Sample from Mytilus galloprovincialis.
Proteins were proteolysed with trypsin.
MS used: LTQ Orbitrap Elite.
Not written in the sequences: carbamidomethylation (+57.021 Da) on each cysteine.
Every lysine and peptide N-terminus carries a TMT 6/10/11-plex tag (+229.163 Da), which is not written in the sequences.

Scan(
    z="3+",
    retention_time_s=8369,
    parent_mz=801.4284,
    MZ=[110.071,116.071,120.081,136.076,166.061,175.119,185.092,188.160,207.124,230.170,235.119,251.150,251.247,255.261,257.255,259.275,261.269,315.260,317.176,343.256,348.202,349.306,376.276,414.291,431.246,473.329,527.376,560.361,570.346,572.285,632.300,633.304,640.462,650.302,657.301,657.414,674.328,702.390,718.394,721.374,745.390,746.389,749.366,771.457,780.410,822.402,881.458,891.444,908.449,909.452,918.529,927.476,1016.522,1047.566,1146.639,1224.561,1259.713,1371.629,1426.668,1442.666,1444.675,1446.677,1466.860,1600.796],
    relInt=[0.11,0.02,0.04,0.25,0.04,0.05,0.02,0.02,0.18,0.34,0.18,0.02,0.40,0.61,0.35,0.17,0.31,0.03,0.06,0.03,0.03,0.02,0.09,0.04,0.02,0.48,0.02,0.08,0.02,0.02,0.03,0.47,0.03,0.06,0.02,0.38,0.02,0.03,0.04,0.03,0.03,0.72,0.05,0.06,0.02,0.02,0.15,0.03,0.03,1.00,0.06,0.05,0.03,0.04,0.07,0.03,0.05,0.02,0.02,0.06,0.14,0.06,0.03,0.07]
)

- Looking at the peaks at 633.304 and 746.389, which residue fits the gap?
  The gap comes to 113.085. The residue that fits is leucine or isoleucine (L/I), residue mass 113.084.

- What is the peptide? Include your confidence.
  NSSDLYPHLVEFNPSPK (confident)

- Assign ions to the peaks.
  376.276 → y1 +K
473.329 → y2 +P
560.361 → y3 +S
657.414 → y4 +P
771.457 → y5 +N
918.529 → y6 +F
1047.566 → y7 +E
1146.639 → y8 +V
1259.713 → y9 +L
431.246 → b2 +NS
633.304 → b4 +SD
746.389 → b5 +L
909.452 → b6 +Y
572.285 → b8 2+ +PH
891.444 → b6-H2O
718.394 → a5
881.458 → a6
185.092 → internal PS
207.124 → internal PH-CO
235.119 → internal PH
251.150 → internal HL
348.202 → internal PHL
110.071 → imm. H
120.081 → imm. F
136.076 → imm. Y
230.170 → tag ion

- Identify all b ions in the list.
  b2, b4, b5, b6 and b8.

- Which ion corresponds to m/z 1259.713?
  For m/z 1259.713, the assignment is y9: the last 9 residues (LVEFNPSPK), charge 1+.